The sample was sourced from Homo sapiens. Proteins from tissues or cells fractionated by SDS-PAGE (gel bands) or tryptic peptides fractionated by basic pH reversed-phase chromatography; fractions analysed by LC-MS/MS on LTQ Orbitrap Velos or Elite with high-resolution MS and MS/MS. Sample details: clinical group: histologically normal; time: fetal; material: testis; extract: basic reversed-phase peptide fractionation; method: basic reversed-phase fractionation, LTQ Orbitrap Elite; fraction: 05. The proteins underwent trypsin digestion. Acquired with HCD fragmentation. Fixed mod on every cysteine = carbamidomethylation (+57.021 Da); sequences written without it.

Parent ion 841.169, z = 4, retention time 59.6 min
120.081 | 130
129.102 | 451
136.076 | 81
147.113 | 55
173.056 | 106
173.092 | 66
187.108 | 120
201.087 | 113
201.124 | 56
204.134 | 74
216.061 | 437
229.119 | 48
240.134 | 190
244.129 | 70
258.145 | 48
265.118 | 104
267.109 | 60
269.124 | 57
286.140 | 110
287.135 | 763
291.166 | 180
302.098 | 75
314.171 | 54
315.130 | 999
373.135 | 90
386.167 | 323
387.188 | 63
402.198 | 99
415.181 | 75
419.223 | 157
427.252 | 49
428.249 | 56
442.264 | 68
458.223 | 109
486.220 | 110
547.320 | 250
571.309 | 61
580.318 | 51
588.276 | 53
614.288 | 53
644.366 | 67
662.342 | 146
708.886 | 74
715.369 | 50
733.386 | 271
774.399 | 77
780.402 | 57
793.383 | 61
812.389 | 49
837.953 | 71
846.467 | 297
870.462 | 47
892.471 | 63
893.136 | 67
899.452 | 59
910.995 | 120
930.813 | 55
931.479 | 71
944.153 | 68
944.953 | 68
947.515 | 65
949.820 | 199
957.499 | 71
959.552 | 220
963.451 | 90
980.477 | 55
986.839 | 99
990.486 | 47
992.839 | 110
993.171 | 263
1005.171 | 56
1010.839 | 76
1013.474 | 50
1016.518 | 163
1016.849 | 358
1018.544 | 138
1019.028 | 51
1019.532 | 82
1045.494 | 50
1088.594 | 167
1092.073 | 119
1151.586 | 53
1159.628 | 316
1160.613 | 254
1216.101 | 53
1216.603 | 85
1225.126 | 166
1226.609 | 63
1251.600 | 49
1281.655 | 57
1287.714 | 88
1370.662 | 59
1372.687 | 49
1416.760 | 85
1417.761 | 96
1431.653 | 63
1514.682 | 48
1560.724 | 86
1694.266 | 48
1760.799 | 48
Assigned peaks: 147.11 y1, 204.13 y2, 291.17 y3, 419.22 y4, 547.32 y5, 662.34 y6, 733.39 y7, 846.47 y8, 959.55 y9, 1088.59 y10, 1159.63 y11, 580.32 y11++, 1287.71 y12, 644.37 y12++, 1416.76 y13, 708.89 y13++, 911.00 y17++, 1018.54 y19++, 1092.07 y20++, 1160.61 y21++, 1225.13 y22++, 1281.66 y23++, 892.47 y24+++, 930.81 y25+++, 949.82 y26+++, 992.84 y27+++, 1016.52 y28+++, 216.06 b2, 315.13 b3, 386.17 b4, 129.10 y1-H2O, 187.11 y2-NH3, 402.20 y4-NH3, 715.37 y7-H2O, 571.31 y11-H2O++, 1151.59 y21-H2O++, 1216.10 y22-H2O++, 1216.60 y22-NH3++, 287.14 a3, 173.06 internal GD, 173.09 internal AE-CO, 201.09 internal AE, 201.12 internal TV, 229.12 internal DL, 240.13 internal EK-H2O, 244.13 internal DK, 258.15 internal EK, 267.11 internal EH, 286.14 internal DVA, 302.10 internal EGD, 314.17 internal AEI, 373.14 internal AEGD, 387.19 internal GTVE, 415.18 internal DVAE, 427.25 internal AEII, 428.25 internal VEKA, 442.26 internal KAEI, 458.22 internal EKAE, 120.08 imm. F, 993.17 y27+++ 13C, 1016.85 y28+++ 13C, 1417.76 y13 13C
Sequence: [+43.0058]-GDVAEGDLIEHFSQFGTVEKAEIIADKQSGK (secure, 99%)
Modifications: carbamylation on the N-terminus
Share of listed intensity explained: 80%
Bond coverage: 25 of 30
From protein: Heterogeneous nuclear ribonucleoprotein A0 (HNRNPA0, Q13151)
Residues the ladder does not order: G1-D2, S13-Q14, F15-V18